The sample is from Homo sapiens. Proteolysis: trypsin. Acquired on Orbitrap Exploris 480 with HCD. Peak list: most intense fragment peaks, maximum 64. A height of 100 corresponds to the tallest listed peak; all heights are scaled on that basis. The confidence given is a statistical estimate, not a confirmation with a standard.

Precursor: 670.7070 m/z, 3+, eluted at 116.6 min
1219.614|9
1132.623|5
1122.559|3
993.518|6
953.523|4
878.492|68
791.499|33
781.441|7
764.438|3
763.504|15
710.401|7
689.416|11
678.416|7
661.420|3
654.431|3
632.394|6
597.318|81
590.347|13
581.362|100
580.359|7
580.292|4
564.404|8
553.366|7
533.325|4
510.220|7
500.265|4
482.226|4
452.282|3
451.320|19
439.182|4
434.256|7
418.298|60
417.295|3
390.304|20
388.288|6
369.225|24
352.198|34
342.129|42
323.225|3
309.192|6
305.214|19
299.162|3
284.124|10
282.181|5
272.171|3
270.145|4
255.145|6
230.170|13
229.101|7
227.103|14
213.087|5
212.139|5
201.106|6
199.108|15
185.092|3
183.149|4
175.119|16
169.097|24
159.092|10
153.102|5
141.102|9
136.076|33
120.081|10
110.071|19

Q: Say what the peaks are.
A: {"175.119": "y1", "272.171": "y2", "369.225": "y3", "500.265": "y4", "597.318": "y5", "299.162": "y5²⁺", "710.401": "y6", "781.441": "y7", "878.492": "y8", "993.518": "y9", "1122.559": "y10", "1219.614": "y11", "418.298": "b1", "581.362": "b2", "678.416": "b3", "791.499": "b4", "1132.623": "b7", "255.145": "y2-NH3", "352.198": "y3-NH3", "580.292": "y5-NH3", "390.304": "a1", "553.366": "a2", "763.504": "a4", "141.102": "int. PA-CO", "169.097": "int. PA", "185.092": "int. DP-CO", "199.108": "int. PE-CO", "201.106": "int. PM-CO", "213.087": "int. DP", "227.103": "int. PE", "229.101": "int. PM", "282.181": "int. PAI", "284.124": "int. DPA", "342.129": "int. PED", "439.182": "int. PEDP", "510.220": "int. PEDPA", "136.076": "immonium Y", "305.214": "cleaved tag"}

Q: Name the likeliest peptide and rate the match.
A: [TMTpro]-IYPLPEDPAIPMPPR (99%)

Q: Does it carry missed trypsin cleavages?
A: Missed sites: 0.

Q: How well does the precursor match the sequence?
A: The calculated m/z comes out at 670.7066, for an error of +0.6 ppm.